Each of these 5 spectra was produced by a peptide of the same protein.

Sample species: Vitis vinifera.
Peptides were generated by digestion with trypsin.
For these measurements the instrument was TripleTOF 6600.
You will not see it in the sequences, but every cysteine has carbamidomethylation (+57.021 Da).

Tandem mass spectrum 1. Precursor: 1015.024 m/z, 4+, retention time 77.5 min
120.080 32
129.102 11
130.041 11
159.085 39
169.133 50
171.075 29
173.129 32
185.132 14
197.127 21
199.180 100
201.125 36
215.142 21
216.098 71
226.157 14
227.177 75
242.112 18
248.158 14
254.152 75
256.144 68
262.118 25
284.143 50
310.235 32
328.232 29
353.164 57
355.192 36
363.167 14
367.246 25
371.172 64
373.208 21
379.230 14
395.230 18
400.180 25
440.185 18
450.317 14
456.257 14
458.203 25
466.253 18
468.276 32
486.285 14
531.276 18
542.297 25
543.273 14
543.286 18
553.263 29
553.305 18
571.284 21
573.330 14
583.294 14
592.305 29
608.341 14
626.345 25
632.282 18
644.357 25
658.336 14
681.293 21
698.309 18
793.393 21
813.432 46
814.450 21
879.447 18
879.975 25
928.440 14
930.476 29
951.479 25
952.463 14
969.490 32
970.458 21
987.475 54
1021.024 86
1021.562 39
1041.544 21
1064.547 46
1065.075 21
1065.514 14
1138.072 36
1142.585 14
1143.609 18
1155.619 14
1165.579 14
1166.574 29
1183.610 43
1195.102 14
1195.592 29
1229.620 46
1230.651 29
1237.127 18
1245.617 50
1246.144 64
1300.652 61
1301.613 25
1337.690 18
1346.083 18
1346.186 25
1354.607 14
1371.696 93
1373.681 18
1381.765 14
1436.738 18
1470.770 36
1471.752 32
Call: ILTSASAGNDGPVLASITNFSPWSLSVAASTIDRDFFTK, firm
What each peak is: {"248.16": "y2", "395.23": "y3", "542.30": "y4", "813.43": "y6", "928.44": "y7", "1041.54": "y8", "1142.59": "y9", "1229.62": "y10", "1300.65": "y11", "1371.70": "y12", "1470.77": "y13", "879.45": "y16 2+", "1021.02": "y18 2+", "1064.55": "y19 2+", "1138.07": "y20 2+", "1195.10": "y21 2+", "1245.62": "y22 2+", "227.18": "b2", "328.23": "b3", "486.29": "b5", "573.33": "b6", "644.36": "b7", "930.48": "b10", "987.48": "b11", "1183.61": "b13", "129.10": "y1-H2O", "1237.13": "y22-NH3 2+", "468.28": "b5-H2O", "626.35": "b7-H2O", "969.49": "b11-H2O", "970.46": "b11-NH3", "1165.58": "b13-H2O", "1166.57": "b13-NH3", "1436.74": "b16-H2O", "199.18": "a2", "1155.62": "a13", "169.13": "int. PV-CO", "173.13": "int. SI-CO", "185.13": "int. LA", "197.13": "int. PV", "201.13": "int. SI", "215.14": "int. LT", "216.10": "int. TN", "254.15": "int. GPV", "256.14": "int. PW-CO", "262.12": "int. NF", "284.14": "int. PW", "353.16": "int. SPW-H2O", "363.17": "int. TNF", "371.17": "int. SPW", "373.21": "int. LTSA", "458.20": "int. SPWS", "571.28": "int. PWSLS", "120.08": "immonium F", "1195.59": "y21 2+ 13C", "1471.75": "y13 13C"}

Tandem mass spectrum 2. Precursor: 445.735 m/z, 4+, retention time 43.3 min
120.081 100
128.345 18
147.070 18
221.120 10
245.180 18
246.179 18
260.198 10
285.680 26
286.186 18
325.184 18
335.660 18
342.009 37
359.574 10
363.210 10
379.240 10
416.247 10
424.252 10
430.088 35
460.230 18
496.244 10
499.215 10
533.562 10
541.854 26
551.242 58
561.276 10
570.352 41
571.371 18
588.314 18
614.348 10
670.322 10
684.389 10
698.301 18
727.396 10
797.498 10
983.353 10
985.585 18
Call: SRFCFPSTLNPNLVK, firm
What each peak is: {"246.18": "y2", "570.35": "y5", "285.68": "y5 2+", "684.39": "y6", "797.50": "y7", "985.59": "y9", "551.24": "b4", "698.30": "b5", "363.21": "a3", "325.18": "int. LNP", "424.25": "int. PNLV", "120.08": "immonium F", "286.19": "y5 2+ 13C"}

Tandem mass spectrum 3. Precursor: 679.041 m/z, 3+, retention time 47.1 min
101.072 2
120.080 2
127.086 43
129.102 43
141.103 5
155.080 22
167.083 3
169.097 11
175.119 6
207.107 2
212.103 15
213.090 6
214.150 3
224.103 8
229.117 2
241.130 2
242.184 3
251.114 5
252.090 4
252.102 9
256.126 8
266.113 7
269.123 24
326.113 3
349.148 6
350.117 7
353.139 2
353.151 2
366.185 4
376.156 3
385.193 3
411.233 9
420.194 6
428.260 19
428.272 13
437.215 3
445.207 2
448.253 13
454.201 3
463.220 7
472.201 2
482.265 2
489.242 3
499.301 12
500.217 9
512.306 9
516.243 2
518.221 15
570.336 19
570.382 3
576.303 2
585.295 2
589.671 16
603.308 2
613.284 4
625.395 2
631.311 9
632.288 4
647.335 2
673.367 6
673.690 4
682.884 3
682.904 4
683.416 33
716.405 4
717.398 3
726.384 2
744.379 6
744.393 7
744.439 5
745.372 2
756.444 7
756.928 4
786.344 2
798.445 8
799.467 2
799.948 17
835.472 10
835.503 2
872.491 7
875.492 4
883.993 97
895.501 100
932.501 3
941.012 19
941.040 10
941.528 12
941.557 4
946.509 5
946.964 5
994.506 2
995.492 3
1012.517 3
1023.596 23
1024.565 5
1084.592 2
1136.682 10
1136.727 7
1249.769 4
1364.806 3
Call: GPNPASFDLLKPDIAAPGVR, firm
What each peak is: {"175.12": "y1", "428.26": "y4", "499.30": "y5", "570.34": "y6", "683.42": "y7", "798.45": "y8", "895.50": "y9", "448.25": "y9 2+", "1023.60": "y10", "512.31": "y10 2+", "1136.68": "y11", "1249.77": "y12", "625.40": "y12 2+", "1364.81": "y13", "682.90": "y13 2+", "756.44": "y14 2+", "799.95": "y15 2+", "835.47": "y16 2+", "883.99": "y17 2+", "589.67": "y17 3+", "941.01": "y18 2+", "155.08": "b2", "269.12": "b3", "366.19": "b4", "437.22": "b5", "786.34": "b8", "1012.52": "b10", "411.23": "y4-NH3", "482.27": "y5-NH3", "875.49": "y17-NH3 2+", "932.50": "y18-NH3 2+", "251.11": "b3-H2O", "252.10": "b3-NH3", "349.15": "b4-NH3", "420.19": "b5-NH3", "994.51": "b10-H2O", "995.49": "b10-NH3", "127.09": "a2", "241.13": "a3", "673.37": "precursor-NH3 3+", "141.10": "int. PA-CO", "169.10": "int. PA", "212.10": "int. PN", "213.09": "int. PD", "229.12": "int. DL", "242.18": "int. LK", "256.13": "int. PAS", "463.22": "int. SFDL", "518.22": "int. PASFD", "631.31": "int. PASFDL", "120.08": "immonium F", "673.69": "precursor-NH3 3+ 13C", "941.53": "y18 2+ 13C"}

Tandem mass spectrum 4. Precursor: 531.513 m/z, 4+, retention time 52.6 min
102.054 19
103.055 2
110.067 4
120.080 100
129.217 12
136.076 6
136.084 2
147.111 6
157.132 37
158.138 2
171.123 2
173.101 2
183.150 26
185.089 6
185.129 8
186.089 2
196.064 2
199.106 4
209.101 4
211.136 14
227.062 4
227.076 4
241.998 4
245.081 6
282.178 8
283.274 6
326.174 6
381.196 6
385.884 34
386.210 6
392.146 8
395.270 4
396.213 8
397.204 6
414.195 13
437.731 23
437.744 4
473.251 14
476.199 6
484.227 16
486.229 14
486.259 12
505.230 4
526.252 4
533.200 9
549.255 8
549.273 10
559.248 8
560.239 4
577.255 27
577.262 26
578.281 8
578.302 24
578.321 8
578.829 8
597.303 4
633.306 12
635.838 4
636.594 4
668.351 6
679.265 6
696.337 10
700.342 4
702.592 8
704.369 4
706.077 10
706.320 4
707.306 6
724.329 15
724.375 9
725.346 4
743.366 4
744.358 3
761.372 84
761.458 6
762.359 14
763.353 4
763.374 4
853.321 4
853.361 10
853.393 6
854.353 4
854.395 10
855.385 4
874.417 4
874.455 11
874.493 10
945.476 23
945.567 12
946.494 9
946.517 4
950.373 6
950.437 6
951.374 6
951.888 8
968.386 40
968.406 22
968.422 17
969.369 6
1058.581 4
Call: TPTNYFEDPIAIGAFHAMK, firm
What each peak is: {"147.11": "y1", "486.26": "y4", "633.31": "y5", "704.37": "y6", "761.37": "y7", "381.20": "y7 2+", "874.46": "y8", "437.73": "y8 2+", "945.48": "y9", "473.25": "y9 2+", "1058.58": "y10", "578.32": "y11 2+", "385.88": "y11 3+", "635.84": "y12 2+", "700.34": "y13 2+", "199.11": "b2", "414.20": "b4", "577.26": "b5", "724.33": "b6", "853.36": "b7", "968.41": "b8", "744.36": "y7-NH3", "559.25": "b5-H2O", "560.24": "b5-NH3", "706.32": "b6-H2O", "707.31": "b6-NH3", "950.37": "b8-H2O", "951.37": "b8-NH3", "549.27": "a5", "696.34": "a6", "157.13": "int. IA-CO", "185.13": "int. IA", "209.10": "int. HA", "282.18": "int. PIA", "326.17": "int. DPI", "392.15": "int. FED", "395.27": "int. PIAI", "397.20": "int. DPIA", "102.05": "immonium E", "120.08": "immonium F", "136.08": "immonium Y", "103.06": "immonium E 13C", "158.14": "int. IA-CO 13C", "578.83": "y11 2+ 13C", "854.35": "b7 13C", "946.49": "y9 13C"}

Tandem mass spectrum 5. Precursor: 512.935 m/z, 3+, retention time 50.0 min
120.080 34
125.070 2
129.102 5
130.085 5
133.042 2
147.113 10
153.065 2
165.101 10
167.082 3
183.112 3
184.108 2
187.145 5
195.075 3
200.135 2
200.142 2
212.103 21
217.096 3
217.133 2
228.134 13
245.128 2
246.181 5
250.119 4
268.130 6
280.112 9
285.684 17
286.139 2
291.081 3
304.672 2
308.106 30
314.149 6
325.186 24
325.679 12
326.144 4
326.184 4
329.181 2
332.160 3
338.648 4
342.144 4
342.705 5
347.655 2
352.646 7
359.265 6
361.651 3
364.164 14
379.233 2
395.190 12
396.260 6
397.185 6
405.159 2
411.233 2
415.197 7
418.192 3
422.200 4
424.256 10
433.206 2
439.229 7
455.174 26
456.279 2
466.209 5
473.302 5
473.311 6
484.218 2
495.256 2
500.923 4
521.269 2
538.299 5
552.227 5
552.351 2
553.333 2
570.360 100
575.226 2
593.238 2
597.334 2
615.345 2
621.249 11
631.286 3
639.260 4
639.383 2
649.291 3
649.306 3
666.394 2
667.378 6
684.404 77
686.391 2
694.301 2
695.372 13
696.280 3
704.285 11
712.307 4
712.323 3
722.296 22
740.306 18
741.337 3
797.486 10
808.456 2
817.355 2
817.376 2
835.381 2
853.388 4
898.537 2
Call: FCFPSTLNPNLVK, firm
What each peak is: {"147.11": "y1", "246.18": "y2", "359.27": "y3", "473.31": "y4", "570.36": "y5", "285.68": "y5 2+", "684.40": "y6", "342.71": "y6 2+", "797.49": "y7", "898.54": "y8", "615.35": "y11 2+", "308.11": "b2", "455.17": "b3", "552.23": "b4", "639.26": "b5", "740.31": "b6", "853.39": "b7", "129.10": "y1-H2O", "130.09": "y1-NH3", "456.28": "y4-NH3", "553.33": "y5-NH3", "667.38": "y6-NH3", "621.25": "b5-H2O", "722.30": "b6-H2O", "835.38": "b7-H2O", "280.11": "a2", "712.31": "a6", "184.11": "int. NP-CO", "200.14": "int. LN-CO", "212.10": "int. NP", "217.13": "int. FP-CO", "228.13": "int. LN", "245.13": "int. FP", "268.13": "int. PST-H2O", "286.14": "int. PST", "314.15": "int. FPS-H2O", "325.19": "int. LNP", "326.14": "int. NPN", "329.18": "int. TLN", "332.16": "int. FPS", "405.16": "int. CFP", "424.26": "int. PNLV", "433.21": "int. FPST", "439.23": "int. LNPN", "120.08": "immonium F", "133.04": "immonium C(cam)", "326.18": "int. LNP 13C"}

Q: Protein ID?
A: Cucumisin (VIT_13s0019g02490, F6HNS9).

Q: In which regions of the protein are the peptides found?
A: TPTNYFEDPIAIGAFHAMK (280-298), ILTSASAGNDGPVLASITNFSPWSLSVAASTIDRDFFTK (301-339), SRFCFPSTLNPNLVK (382-396), FCFPSTLNPNLVK (384-396), GPNPASFDLLKPDIAAPGVR (483-502).

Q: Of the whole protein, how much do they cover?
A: A total of 93 of 1485 residues (6%).